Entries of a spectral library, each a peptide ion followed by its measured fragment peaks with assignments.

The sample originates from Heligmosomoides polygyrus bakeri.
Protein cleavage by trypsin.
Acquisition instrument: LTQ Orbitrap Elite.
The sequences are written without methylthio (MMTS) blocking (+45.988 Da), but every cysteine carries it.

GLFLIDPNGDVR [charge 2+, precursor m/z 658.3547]
318.18/999 <b3>
120.08/742 <F immonium>
772.36/734 <y7>
885.44/656 <y8>
274.19/335 <y2>
431.27/308 <b4>
998.53/258 <y9>
233.17/209 <internal LF-CO>
261.16/202 <internal LF>
403.27/132 <a4>
171.11/124 <b2>
143.12/122 <a2>
329.18/86
1145.60/68 <y10>
199.18/56 <internal LI-CO>
386.23/55
516.36/51 <a5>
175.12/48 <y1>
489.27/44 <internal FLID>
342.20/39 <internal LID>
284.20/38
544.35/35 <b5>
640.31/32 <y6-NH3>
499.29/31
227.18/29 <internal LI>
649.35/29 <precursor-H2O 2+>
374.24/27 <internal LFL>
755.33/25 <y7-NH3>
239.17/24
560.28/23 <y5>
207.11/21
229.12/19 <internal ID>
136.08/16
546.29/15
110.07/13
218.15/10
Probability: 99%

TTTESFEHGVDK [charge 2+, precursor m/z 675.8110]
1148.52/999 <y10>
574.76/797 <y10 2+>
918.43/786 <y8>
175.11/629 <a2>
203.10/625 <b2>
632.33/588
1047.47/521 <y9>
625.29/389 <y11 2+>
565.76/371 <y10-H2O 2+>
657.80/368
286.14/325 <b3-H2O>
831.40/306 <y7>
647.33/292
644.79/286
356.19/283
666.81/277 <precursor-H2O 2+>
555.29/270 <y5>
130.09/258 <y1-NH3>
262.14/246 <y2>
185.09/242 <b2-H2O>
418.23/240 <y4>
684.33/201 <y6>
147.11/187
231.10/153 <internal TE>
157.10/142 <internal GV>
129.10/122 <y1-H2O>
607.28/110
1130.51/109 <y10-H2O>
324.17/108
524.24/104 <y9 2+>
616.28/101 <y11-H2O 2+>
1089.48/98 <b10>
361.20/96
1029.47/93 <y9-H2O>
268.13/92
459.72/90 <y8 2+>
1204.52/83 <b11>
244.14/82
415.18/80 <b4-H2O>
635.79/79
1002.42/77
900.42/65 <y8-H2O>
251.07/59
887.39/58
213.11/56
159.08/56
397.17/53
653.81/51
318.13/50
584.82/45
304.14/44
986.51/43
110.07/43 <H immonium>
242.11/42
300.12/41
1249.59/41
136.07/40
502.22/38 <b5-H2O>
240.13/30
799.89/29
169.13/23
181.10/20
197.13/17
155.08/16
Probability: 99%

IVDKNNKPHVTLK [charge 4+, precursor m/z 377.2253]
464.94/999 <y12 3+>
431.91/683 <y11 3+>
129.10/340 <y1-H2O>
647.37/298 <y11 2+>
393.57/237 <y10 3+>
525.81/204 <y9 2+>
185.16/181 <a2>
589.86/179 <y10 2+>
694.43/166 <y6>
147.11/160 <y1>
426.24/121
130.08/115 <y1-NH3>
347.72/108 <y6 2+>
387.90/93
517.29/92
361.24/75 <y3>
226.12/73
187.11/68
623.85/66 <b11 2+>
638.86/66 <y11-NH3 2+>
244.13/63 <internal DK>
467.25/60
460.31/57 <y4>
574.32/56
215.11/53
136.08/52
453.26/49
600.31/47
567.31/46
209.11/45
508.28/42
260.20/42 <y2>
565.31/40
597.37/39 <y5>
213.16/37 <b2>
581.34/34 <y10-NH3 2+>
614.84/34 <b11-H2O 2+>
468.79/32 <y8 2+>
396.90/32
558.30/31
237.10/31
110.07/31 <H immonium>
609.85/30
502.79/30
417.71/29
523.79/26 <b9 2+>
420.24/25
632.86/25
583.31/23
169.10/23
560.32/22
488.25/22
340.17/22
411.76/18 <y7 2+>
933.49/18
1050.60/17 <y9>
229.09/17 <internal NN>
265.11/16
204.13/16
822.52/16 <y7>
175.12/15
485.28/15 <internal KNNK>
435.24/15
676.42/14 <y6-H2O>
Probability: 99%

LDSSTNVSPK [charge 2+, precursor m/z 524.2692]
819.42/999 <y8>
934.45/708 <y9>
229.12/612 <b2>
201.12/496 <a2>
331.20/325 <y3>
244.16/269 <y2>
514.76/260
732.39/231 <y7>
645.36/218 <y6>
183.11/189
916.44/151 <y9-H2O>
805.37/122
129.10/114
392.20/91
175.10/85
402.71/84
147.10/80
214.15/77
157.11/73
547.28/71
197.13/69
430.26/64 <y4>
676.33/62
801.40/61 <y8-H2O>
316.15/60 <b3>
276.17/56
226.15/56
476.24/55
755.41/52
267.11/48
530.26/47
437.22/46
378.21/45
576.26/43
489.23/42
357.18/40
769.28/40
506.25/37
458.72/34 <y9-H2O 2+>
405.21/34
783.40/32
185.10/32
203.06/29
298.14/28 <b3-H2O>
898.42/27
385.17/27 <b4-H2O>
348.68/26
242.15/26
259.10/26
159.08/25
471.22/25
367.17/24
102.05/23
390.16/22 <internal SSTN>
604.26/22
787.36/21
691.29/21
497.25/20
643.35/19
401.21/19 <y8-H2O 2+>
472.20/18
110.07/18
272.11/17
301.16/16
Probability: 99%